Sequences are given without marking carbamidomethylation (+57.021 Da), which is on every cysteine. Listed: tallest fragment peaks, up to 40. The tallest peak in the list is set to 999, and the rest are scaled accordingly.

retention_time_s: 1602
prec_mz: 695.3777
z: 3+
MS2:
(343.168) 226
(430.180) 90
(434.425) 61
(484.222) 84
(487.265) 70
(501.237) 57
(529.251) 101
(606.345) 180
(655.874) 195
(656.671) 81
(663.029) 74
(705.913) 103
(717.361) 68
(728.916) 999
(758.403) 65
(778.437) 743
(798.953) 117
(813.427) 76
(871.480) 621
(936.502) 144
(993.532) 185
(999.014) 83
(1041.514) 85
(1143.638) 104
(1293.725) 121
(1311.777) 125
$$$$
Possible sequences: {"VNEWVAEITKRPASEKVQ": "90%"}
Modified residues: none
Molecular formula: C92H150N26O29
Mass error: +2.4 ppm
Share of listed intensity explained: 59%
Cleavages seen: 5 of 17
Precursor neutral mass: 2083.111 Da
Annotated peaks: b3 at 343.168, b4 at 529.251, y13(2+) at 728.916, y7 at 758.403, y14(2+) at 778.437, y15(2+) at 871.480, y10 at 1143.638

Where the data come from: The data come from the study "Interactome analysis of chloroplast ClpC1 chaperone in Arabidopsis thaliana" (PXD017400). Taxon: Arabidopsis thaliana. Sample details: material: rosette leaf, StrepTactin affinity eluate. The enzyme used for digestion was trypsin. Instrument | Q Exactive.